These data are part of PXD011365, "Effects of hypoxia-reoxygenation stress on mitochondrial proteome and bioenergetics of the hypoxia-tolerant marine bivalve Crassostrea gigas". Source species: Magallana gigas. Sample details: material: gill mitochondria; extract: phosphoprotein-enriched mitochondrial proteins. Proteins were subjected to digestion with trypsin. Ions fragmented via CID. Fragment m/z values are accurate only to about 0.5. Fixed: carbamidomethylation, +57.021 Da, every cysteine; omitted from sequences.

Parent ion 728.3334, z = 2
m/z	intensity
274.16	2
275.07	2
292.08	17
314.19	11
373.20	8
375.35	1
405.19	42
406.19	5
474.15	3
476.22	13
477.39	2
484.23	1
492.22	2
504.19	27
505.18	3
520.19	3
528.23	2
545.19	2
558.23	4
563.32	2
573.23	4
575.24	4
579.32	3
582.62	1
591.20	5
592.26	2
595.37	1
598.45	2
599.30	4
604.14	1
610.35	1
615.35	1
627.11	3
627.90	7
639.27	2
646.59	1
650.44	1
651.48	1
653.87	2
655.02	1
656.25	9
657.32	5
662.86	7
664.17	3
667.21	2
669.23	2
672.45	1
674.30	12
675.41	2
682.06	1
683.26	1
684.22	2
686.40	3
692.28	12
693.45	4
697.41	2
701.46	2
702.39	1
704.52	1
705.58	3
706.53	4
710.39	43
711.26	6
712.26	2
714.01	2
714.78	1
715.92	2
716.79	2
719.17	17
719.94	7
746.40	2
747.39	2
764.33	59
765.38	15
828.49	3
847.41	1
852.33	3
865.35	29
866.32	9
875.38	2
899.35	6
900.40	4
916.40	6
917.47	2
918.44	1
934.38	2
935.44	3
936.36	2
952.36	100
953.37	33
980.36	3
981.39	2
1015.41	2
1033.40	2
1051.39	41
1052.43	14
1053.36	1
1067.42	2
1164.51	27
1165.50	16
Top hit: MCLVSTPFDSGNK
Posterior probability: 0.99
Molecular formula: C61H98N16O21S2
Intensity explained: 68%
Backbone bonds with an ion: 7 of 12
Fragment ions: y9+ (952.36), y7+ (764.33), y4+ (405.19), y10+ or b9+ (1051.39), y9+ M+1 (953.37), y8+ (865.35), y11+ (1164.51), b4+ (504.19), precursor-H2O++ (719.17), b2+ (292.08), y11+ M+1 (1165.50), y7+ M+1 (765.38), a4+ (476.22), b6-H2O+ (674.30), b6+ (692.28), y8+ M+1 (866.32), y12++ (662.86), b5+ (591.20), y4+ M+1 (406.19), b5-H2O+ (573.23), b6+ M+1 (693.45), y5+ (520.19), b4+ M+1 (505.18), y9-NH3+ (935.44), y7-NH3+ (747.39), y9-H2O+ (934.38), b6-H2O+ M+1 (675.41), b5+ M+1 (592.26)